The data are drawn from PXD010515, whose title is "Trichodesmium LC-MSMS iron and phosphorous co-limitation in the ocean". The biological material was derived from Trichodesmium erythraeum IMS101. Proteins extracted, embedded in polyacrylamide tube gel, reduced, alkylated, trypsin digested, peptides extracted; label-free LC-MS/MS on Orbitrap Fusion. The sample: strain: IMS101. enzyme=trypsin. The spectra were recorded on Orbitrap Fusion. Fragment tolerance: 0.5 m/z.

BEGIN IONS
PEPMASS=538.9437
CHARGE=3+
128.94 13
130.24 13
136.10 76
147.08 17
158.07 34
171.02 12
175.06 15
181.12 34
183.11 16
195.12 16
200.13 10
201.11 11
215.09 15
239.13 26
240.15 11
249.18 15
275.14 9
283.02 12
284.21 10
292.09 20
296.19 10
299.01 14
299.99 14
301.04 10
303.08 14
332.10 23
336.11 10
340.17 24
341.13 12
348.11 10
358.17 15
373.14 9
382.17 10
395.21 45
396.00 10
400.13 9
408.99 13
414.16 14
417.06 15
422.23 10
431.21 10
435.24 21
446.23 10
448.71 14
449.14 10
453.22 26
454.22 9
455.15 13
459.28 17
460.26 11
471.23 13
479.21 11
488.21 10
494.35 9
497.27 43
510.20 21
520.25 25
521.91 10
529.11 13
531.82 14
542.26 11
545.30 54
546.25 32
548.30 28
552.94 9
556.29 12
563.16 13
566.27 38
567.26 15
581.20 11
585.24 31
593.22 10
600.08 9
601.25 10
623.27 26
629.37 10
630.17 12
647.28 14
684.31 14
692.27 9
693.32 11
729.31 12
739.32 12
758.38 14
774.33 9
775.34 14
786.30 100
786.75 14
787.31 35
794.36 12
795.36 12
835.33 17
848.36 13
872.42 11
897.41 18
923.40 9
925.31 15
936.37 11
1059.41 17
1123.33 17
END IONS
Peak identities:
ion	m/z
y1	147.08
y2	275.14
y3	332.10
y4	431.21
y5	488.21
y6	545.30
y7	692.27
y9	936.37
b2	239.13
b3	340.17
b4	453.22
b5	566.27
b7	794.36
b8	923.40
y5-NH3	471.23
b4-H2O	435.24
b5-H2O	548.30
b4 iso1	454.22
b5 iso1	567.26
Suggested sequence: THTLILDEM[Oxidation]GGVGQK
Conf.: 0.99
PTMs: oxidation on M9
Monoisotopic mass: 1613.8083 Da
Error: +0.6 ppm
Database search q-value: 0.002
Organism: Trichodesmium erythraeum
Precursor neutral mass: 1613.809 Da
Order taken from the database: T1-H2